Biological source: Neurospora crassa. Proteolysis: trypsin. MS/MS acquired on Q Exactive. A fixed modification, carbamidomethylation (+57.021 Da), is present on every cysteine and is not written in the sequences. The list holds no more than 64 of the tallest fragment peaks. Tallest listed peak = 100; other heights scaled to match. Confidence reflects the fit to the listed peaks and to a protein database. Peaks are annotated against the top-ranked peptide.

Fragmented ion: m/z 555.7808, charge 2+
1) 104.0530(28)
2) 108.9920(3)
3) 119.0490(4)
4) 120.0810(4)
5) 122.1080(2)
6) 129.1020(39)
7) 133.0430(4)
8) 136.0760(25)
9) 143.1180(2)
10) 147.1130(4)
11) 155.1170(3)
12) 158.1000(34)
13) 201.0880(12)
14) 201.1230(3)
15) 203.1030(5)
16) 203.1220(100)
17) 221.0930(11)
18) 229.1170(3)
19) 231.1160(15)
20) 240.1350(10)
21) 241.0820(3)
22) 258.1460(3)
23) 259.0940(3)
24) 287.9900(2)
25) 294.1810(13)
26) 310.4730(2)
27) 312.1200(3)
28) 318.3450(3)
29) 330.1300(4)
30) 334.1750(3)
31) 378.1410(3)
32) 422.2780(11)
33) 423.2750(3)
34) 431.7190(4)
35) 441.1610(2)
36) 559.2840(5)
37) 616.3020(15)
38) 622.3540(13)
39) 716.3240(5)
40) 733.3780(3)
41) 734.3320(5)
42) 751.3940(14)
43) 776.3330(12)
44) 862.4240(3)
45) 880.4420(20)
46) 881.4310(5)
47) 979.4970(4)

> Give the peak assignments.
104.0530 = imm(M), 120.0810 = imm(F), 129.1020 = y1-H2O, 147.1130 = y1, 201.0880 = int EA, 201.1230 = int VE-CO, 203.1220 = a2, 229.1170 = int VE, 231.1160 = b2, 240.1350 = int EK-H2O, 241.0820 = int EE-H2O, 258.1460 = int EK, 259.0940 = int EE, 294.1810 = y2, 312.1200 = int EEA-H2O, 330.1300 = int EEA, 422.2780 = y3, 431.7190 = y7-H2O 2+, 622.3540 = y5, 733.3780 = y6-H2O, 751.3940 = y6, 862.4240 = y7-H2O, 880.4420 = y7, 979.4970 = y8

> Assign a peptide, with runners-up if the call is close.
1. MVEEAEKFK | very strong, 99%